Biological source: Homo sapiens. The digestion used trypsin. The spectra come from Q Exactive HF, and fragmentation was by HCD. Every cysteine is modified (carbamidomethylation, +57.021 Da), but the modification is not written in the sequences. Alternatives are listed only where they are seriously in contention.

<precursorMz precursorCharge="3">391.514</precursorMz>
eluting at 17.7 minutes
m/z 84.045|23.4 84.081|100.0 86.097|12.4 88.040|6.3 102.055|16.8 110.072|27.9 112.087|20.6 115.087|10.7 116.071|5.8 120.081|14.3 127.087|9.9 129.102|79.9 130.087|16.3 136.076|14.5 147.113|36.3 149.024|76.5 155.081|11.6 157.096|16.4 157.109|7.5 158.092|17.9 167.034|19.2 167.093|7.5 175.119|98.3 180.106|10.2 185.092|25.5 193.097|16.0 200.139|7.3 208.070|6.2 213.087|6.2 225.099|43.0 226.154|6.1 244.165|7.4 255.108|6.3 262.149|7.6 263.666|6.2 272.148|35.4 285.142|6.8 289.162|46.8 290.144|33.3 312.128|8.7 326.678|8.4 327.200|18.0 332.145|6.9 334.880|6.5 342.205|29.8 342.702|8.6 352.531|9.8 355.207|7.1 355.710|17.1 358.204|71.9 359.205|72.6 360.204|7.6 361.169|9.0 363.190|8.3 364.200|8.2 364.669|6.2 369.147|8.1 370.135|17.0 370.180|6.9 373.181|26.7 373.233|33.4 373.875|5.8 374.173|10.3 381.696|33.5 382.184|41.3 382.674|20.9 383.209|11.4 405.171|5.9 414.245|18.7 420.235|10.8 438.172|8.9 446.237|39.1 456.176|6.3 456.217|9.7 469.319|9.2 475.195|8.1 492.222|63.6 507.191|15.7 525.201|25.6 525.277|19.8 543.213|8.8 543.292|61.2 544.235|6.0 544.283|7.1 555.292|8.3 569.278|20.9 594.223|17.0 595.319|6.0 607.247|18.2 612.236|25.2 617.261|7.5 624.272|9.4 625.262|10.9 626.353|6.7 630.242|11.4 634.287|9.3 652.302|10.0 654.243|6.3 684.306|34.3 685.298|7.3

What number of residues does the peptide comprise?
It contains 12 residues.

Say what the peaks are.
y1 +R	175.119
y2 +S	262.149
y3 +P	359.205
y3++	180.106
y4 +S	446.237
y5 +P	543.292
y5++	272.148
b2 +SH	225.099
b3 +S	312.128
b4 +G	369.147
b5 +S	456.176
b6 +S	543.213
b7 +S	630.242
y1-H2O	157.109
y1-NH3	158.092
y5-H2O	525.277
b5-H2O	438.172
b6-H2O	525.201
b7-H2O	612.236
immonium H	110.072
immonium R-NH3	112.087

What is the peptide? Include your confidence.
SHSGSSSPSPSR
Reliability: secure, 99%
Other possibilities: none

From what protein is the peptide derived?
Serine/arginine repetitive matrix protein 2 (SRRM2, Q9UQ35), residues 929 to 940.